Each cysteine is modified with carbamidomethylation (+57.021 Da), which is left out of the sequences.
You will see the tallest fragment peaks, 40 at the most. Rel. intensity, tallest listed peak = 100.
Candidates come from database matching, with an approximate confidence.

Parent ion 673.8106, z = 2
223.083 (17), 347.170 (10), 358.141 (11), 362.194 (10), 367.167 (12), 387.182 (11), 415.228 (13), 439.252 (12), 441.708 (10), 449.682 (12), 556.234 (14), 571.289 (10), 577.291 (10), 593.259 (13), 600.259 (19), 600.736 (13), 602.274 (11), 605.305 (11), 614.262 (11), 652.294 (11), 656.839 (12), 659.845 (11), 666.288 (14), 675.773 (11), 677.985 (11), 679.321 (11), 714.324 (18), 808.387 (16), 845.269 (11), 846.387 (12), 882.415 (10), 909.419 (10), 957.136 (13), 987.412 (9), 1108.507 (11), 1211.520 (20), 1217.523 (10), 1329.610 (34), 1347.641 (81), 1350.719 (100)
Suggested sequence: THQATLDNMMGK - good
Chemical formula: C54H91N17O19S2; Calculated monoisotopic mass: 1345.6119 Da; Error: -3.9 ppm; Intensity explained: 5%; Backbone bonds with an ion: 3 of 11; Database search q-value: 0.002; From protein: Uncharacterized protein C6orf163 homolog (Gm136, Q3V037); Protein positions: 242-253; Species: Mus musculus; Neutral mass: 1345.607 Da
Assigned peaks:
909.42 → y8+
1108.51 → y10+
367.17 → b3+

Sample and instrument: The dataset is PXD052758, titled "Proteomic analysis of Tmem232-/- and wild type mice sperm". The sample was sourced from Mus musculus. Experimental condition: material: sperm from caudal epididymis; time: 8 weeks old; multiplexed genotypes: Tmem232 knockout and wild type. Enzyme used for proteolysis: trypsin. The mass spectrometer used for acquisition was timsTOF Pro. Multiply charged fragments may be listed at their singly charged m/z, since the data were charge-deconvoluted.